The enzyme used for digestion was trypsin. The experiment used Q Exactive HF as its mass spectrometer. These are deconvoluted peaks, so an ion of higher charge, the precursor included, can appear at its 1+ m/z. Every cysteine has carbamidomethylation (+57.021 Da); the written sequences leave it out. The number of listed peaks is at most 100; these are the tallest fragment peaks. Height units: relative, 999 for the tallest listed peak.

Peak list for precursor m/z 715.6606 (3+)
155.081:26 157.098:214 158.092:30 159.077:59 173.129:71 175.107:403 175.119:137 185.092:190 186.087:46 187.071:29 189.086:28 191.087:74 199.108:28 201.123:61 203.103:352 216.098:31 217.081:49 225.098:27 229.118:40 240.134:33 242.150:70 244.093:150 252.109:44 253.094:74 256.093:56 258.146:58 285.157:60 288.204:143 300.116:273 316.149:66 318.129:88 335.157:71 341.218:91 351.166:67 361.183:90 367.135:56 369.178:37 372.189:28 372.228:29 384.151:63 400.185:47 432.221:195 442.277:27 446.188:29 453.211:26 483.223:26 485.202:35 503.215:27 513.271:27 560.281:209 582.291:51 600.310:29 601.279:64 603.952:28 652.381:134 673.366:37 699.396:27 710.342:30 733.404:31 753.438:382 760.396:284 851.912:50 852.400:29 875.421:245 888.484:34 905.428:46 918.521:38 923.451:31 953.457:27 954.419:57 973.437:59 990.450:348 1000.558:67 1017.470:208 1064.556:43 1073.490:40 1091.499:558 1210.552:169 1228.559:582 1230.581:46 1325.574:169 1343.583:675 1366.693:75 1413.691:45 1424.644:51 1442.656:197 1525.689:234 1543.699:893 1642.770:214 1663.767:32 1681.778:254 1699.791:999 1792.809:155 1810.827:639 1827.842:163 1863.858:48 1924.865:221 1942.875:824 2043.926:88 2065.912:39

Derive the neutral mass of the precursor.
By the relation M = (m/z − 1.00728) × 3, M is 2143.960 Da.

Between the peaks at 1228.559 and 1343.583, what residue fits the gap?
Observed difference: 115.024. Matching residue: aspartate (D). Residue mass: 115.027.

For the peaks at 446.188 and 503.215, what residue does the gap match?
Here the gap is 57.027, a match for glycine (G) with its residue mass of 57.021.

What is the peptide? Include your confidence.
TTDQGVTVDHTDDSLQAGER
Estimated confidence: very high, 99%
Not ruled out: n/a

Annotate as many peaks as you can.
y1 175.119
y3 361.183
y4 432.221
y5 560.281
y6 673.366
y7 760.396
y8 875.421
y9 990.450
y10 1091.499
y11 1228.559
y12 1343.583
y13 1442.656
y14 1543.699
y15 1642.770
y16 1699.791
y17 1827.842
y18 1942.875
y19 2043.926
b2 203.103
b3 318.129
b4 446.188
b5 503.215
y1-NH3 158.092
y7-NH3++ 372.189
y10-H2O 1073.490
y11-H2O 1210.552
y12-H2O 1325.574
y13-H2O 1424.644
y14-H2O 1525.689
y16-H2O 1681.778
y17-NH3 1810.827
y17-H2O++ 905.428
y18-H2O 1924.865
b2-H2O 185.092
b3-H2O 300.116
b5-H2O 485.202
a2 175.107
internal GV 157.098
internal GE-CO 159.077
internal VT-CO 173.129
internal QG 186.087
internal GE 187.071
internal TD-CO 189.086
internal VT 201.123
internal DQ-CO 216.098
internal TD 217.081
internal DH-CO 225.098
internal GVT-H2O 240.134
internal LQ 242.150
internal DQ 244.093
internal DH 253.094
internal GVT 258.146
internal QGV 285.157
internal TVD 316.149
internal DQGV 400.185
internal TVDH 453.211

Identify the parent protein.
Catalase (katE, A0ABY3ZCM1), residues 23 to 42.

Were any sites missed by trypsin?
It has none.

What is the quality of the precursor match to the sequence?
Calc. m/z 715.6612, error -0.8 ppm.

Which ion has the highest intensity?
The ion at m/z 1699.791 is y16, corresponding to the last 16 residues (GVTVDHTDDSLQAGER), charge 1+.